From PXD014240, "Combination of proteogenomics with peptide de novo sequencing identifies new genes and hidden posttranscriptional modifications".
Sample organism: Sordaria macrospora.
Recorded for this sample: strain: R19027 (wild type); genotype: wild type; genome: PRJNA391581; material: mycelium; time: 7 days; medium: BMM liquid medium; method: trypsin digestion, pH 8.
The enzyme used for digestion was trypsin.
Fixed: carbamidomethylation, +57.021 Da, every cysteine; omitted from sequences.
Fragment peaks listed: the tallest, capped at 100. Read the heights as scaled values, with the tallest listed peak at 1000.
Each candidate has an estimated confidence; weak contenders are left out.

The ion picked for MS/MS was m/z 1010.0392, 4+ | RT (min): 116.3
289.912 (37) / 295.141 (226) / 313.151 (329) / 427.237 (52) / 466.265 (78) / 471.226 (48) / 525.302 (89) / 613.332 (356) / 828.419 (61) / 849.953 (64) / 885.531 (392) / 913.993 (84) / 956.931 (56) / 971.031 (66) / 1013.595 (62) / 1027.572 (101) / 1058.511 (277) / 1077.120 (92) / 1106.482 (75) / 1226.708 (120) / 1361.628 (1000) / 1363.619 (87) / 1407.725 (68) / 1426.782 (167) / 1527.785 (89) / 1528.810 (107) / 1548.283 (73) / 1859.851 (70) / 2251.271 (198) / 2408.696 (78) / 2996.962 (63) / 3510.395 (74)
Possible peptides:
  SPAPLFSQTETSDPSQLVVILEGITAENVQPLKESLAK - 90%
Mods: none; Elemental formula: C179H294N44O61; Theoretical neutral mass: 4036.1256 Da; Mass error: +0.5 ppm; Intensity explained: 73%; Residues whose order the peaks leave open: S1-L5, S7-Q8, T9-E10, T11-D13, P14-L17, V18-L21, E22-T25, A26-E27, N28-V29, P31-K38
Ions assigned:
ion	m/z
y8	885.531
y9	1013.595
y11	1226.708
y13	1426.782
y17 2+	913.993
y21	2251.271
b5	466.265
b6	613.332
b8	828.419
b10	1058.511
b13	1361.628
internal-PSQ-H2O	295.141
internal-PSQ	313.151
internal-PSQLV	525.302